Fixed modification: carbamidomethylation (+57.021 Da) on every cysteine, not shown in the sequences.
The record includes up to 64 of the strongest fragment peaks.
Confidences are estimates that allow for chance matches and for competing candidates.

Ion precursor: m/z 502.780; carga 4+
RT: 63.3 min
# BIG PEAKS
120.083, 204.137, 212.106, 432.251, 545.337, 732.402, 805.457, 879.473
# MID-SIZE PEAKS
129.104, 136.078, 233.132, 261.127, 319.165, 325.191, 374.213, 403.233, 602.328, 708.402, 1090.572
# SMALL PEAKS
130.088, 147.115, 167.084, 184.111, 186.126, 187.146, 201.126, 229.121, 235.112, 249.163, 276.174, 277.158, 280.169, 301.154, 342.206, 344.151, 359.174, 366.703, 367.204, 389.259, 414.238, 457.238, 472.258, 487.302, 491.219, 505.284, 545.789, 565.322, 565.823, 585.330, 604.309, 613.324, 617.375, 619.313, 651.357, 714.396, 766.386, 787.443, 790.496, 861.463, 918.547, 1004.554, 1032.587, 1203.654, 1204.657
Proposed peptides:
1. FKLDLDFPNLPYLLDGK | 0.99
Modified residues: none
Calculated mass: 2007.0717 Da
Explained intensity: 92%
Bonds covered: 14 of 16
Protein's organism: Homo sapiens
Neutral mass: 2007.091 Da
Interpreted peaks:
mz,ion
120.083,immonium F
129.104,y_1-18
130.088,y_1-17
136.078,immonium Y
147.115,y_1
184.111,PN-28 internal
186.126,b_3-18^2
201.126,LD-28 internal
204.137,y_2
212.106,PN internal
229.121,LD internal
233.132,PY-28 internal
249.163,YL-28 internal
261.127,PY internal
276.174,b_2
277.158,YL internal
301.154,y_3-18
319.165,y_3
325.191,PNL internal
342.206,LDL internal
344.151,DLD internal
359.174,FPN internal
366.703,b_6^2
374.213,LPY internal
389.259,b_3
403.233,y_7^2
414.238,y_4-18
432.251,y_4
457.238,LDLD internal
472.258,FPNL internal
487.302,LPYL internal
491.219,DLDF internal
545.337,y_5
545.789,b_9^2
565.322,y_10^2
565.823,y_10^2 isotope
602.328,b_10^2
617.375,b_5
708.402,y_6
714.396,b_6-18
732.402,b_6
787.443,y_7-18
805.457,y_7
861.463,b_7-18
879.473,b_7
918.547,y_8
1004.554,precursor^2
1032.587,y_9
1090.572,b_9
1203.654,b_10
1204.657,b_10 isotope

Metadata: The sample under study is from Homo sapiens. Cleavage enzyme: trypsin. Fragmentation was done with HCD.